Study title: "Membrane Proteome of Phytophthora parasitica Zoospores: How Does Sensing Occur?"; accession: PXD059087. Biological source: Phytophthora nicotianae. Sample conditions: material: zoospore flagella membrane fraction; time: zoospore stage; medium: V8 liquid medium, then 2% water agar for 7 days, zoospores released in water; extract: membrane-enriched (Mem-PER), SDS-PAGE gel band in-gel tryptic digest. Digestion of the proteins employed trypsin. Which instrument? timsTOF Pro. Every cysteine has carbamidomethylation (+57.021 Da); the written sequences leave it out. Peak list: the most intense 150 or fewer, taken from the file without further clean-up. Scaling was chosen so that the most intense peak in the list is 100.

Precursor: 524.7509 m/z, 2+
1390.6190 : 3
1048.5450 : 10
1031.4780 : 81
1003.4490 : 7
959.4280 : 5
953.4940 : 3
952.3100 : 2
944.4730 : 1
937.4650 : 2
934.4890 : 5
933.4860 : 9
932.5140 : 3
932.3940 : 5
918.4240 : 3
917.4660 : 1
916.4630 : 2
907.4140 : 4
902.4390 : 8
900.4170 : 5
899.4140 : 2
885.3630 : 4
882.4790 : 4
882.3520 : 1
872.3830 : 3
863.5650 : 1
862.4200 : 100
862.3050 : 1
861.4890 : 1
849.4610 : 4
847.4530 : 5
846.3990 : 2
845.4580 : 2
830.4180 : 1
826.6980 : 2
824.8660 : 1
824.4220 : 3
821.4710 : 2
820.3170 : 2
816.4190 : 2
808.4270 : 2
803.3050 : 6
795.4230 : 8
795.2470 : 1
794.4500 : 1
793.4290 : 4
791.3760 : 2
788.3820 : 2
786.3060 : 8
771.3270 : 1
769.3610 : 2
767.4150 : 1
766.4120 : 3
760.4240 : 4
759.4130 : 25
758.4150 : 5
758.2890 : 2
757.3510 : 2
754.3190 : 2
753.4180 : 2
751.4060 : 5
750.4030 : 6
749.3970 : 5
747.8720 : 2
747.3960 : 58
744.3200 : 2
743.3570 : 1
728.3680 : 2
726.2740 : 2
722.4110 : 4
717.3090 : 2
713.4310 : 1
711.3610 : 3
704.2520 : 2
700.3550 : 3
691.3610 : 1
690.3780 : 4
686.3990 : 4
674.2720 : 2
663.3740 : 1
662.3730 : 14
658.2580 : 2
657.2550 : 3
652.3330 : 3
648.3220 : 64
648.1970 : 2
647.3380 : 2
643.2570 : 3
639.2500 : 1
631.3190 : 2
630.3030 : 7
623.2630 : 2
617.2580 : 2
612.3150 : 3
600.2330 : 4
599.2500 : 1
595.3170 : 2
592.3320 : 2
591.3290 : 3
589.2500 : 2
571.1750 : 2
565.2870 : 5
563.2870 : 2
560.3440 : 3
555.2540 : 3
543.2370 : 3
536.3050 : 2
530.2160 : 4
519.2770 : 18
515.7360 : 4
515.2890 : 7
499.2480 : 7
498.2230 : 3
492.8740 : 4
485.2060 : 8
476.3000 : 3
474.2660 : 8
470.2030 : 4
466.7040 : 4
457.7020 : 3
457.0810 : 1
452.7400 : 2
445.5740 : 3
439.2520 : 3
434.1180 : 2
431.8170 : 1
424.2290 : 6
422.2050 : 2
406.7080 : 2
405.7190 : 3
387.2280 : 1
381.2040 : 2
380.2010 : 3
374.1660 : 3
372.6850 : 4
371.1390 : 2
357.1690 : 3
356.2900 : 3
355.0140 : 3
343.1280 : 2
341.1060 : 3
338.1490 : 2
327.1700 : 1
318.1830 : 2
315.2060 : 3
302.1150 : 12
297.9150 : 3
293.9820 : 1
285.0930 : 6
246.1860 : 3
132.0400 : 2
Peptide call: WDVESGEVK - 0.99
Matched intensity: 35%; Bond coverage: 7 of 8; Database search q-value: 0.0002; Observed mass: 1047.487 Da; Termini: one end was not made by the enzyme; Stretches of unproven order: V8-K9
Peaks accounted for: 246.1860 y2; 302.1150 b2; 515.7360 precursor-H2O^2+; 519.2770 y5; 530.2160 b4; 599.2500 b5-H2O; 617.2580 b5; 630.3030 y6-H2O; 648.3220 y6; 674.2720 b6; 747.3960 y7; 803.3050 b7; 862.4200 y8